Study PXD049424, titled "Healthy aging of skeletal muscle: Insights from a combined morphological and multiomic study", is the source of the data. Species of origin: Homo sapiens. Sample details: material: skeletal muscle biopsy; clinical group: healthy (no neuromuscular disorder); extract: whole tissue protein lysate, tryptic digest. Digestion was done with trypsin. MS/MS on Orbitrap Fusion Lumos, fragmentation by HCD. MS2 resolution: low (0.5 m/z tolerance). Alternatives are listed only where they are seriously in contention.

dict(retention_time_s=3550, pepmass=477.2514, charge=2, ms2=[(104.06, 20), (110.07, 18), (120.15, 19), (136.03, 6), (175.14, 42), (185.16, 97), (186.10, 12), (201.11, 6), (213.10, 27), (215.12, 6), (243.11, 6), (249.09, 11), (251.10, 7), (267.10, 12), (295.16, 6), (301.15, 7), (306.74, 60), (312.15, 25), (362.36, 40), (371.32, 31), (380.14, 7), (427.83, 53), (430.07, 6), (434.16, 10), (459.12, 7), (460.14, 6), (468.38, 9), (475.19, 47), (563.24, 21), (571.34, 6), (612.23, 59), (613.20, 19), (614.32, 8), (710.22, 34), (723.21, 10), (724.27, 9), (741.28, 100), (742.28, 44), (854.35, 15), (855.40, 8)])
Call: VIEHYHR
Posterior probability: 0.85
Not ruled out: VLEHYHR, probability 0.10
Leucine and isoleucine cannot be told apart here.
Modified residues: none
Calculated mass: 952.4879 Da
Share of listed intensity explained: 72%
Observed mass: 952.488 Da
Residues whose order the peaks leave open: none
Assigned peaks, assuming the first: 741.28: y5+, 185.16: a2+, 306.74: y4++, 612.23: y4+, 427.83: y6++, 475.19: y3+, 742.28: y5+ isotope, 175.14: y1+, 371.32: y5++, 213.10: b2+, 312.15: y2+, 613.20: y4+ isotope, 110.07: imm H, 854.35: y6+, 723.21: y5-H2O+, 468.38: parent-H2O++, 855.40: y6+ isotope, 295.16: y2-NH3+, 136.03: imm Y